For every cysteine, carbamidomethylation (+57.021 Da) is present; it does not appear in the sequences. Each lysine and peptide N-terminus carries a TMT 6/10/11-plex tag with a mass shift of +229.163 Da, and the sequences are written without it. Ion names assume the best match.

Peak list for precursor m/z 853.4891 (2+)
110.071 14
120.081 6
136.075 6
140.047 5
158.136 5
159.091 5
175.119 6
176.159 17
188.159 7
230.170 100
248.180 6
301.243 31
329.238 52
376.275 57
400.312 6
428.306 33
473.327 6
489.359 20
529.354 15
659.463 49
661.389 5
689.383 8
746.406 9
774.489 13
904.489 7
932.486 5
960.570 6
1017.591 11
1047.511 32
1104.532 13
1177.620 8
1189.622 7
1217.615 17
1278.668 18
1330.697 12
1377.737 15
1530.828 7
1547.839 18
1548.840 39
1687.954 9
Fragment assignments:
- tag ion, 230.170
- y1, 376.275
- b1, 329.238
- y4, 659.463
- b2, 428.306
- b7, 1047.511
- a1, 301.243
- y2, 489.359
- y9, 1278.668
- b9, 1217.615
- b3, 529.354
- y10, 1377.737
- b8, 1104.532
- y5, 774.489
- b10, 1330.697
- y7, 1017.591
- b5, 746.406
- b4, 689.383
- y8, 1177.620
- a6, 904.489
- a9, 1189.622
- y6, 960.570
- a2, 400.312
- a4, 661.389
- imm. W, 159.091
- b6, 932.486
Likeliest peptide: VVTCGWDGLIK (confidence 99%)
Mods: only the fixed ones | Elemental formula: C72[13C]8H130N16[15N]2O20S | Monoisotopic mass: 1704.9639 Da | Explained intensity: 79% | Cleavages seen: 10 of 10 | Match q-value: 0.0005 | Source protein: Pre-mRNA-processing factor 17 (NEMVEDRAFT_v1g187918, A7SBR1) | Residues the ladder does not order: none

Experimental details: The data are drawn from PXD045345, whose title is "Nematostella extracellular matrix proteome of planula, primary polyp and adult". The sample was taken from Nematostella vectensis. Conditions of this sample: material: decellularized mesoglea (extracellular matrix). The digest was prepared with trypsin. Tandem mass spectra were obtained on Q Exactive.